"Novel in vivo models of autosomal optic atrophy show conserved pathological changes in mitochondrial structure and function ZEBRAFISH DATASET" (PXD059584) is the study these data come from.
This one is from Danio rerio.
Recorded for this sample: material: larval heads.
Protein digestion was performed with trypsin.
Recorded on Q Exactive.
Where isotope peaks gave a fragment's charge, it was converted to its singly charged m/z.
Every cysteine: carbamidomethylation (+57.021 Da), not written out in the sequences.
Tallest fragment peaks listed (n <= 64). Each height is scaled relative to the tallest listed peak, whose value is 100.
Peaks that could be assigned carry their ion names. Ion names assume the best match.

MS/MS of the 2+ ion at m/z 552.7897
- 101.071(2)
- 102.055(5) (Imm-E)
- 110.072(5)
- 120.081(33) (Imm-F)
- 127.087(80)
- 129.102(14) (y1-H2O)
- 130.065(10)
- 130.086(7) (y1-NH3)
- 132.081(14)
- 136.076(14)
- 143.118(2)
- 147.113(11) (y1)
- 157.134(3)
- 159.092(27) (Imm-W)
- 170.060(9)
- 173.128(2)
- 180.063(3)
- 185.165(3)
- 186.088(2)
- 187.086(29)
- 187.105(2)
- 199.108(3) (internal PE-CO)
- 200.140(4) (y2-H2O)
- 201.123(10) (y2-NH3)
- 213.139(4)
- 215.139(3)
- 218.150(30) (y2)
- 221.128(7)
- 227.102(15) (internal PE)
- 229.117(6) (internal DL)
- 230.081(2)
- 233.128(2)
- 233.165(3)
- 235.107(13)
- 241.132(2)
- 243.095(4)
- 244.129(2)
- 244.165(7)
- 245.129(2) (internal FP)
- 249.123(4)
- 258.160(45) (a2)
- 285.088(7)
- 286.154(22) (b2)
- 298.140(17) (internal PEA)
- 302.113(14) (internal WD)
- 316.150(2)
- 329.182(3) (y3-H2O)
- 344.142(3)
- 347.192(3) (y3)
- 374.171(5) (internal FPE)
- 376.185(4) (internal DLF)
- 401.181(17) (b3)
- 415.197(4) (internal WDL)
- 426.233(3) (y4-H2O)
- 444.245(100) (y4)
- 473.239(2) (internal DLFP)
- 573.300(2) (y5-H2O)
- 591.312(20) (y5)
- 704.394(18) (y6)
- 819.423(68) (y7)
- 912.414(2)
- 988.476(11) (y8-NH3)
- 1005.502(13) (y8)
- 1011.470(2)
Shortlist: {"VWDLFPEAK": "99%"}
Monoisotopic mass: 1103.5651 Da
Precursor error: -0.3 ppm
Explained intensity: 68%
Backbone bonds with an ion: 8 of 8
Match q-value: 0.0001
Protein's organism: Danio rerio
Neutral mass: 1103.565 Da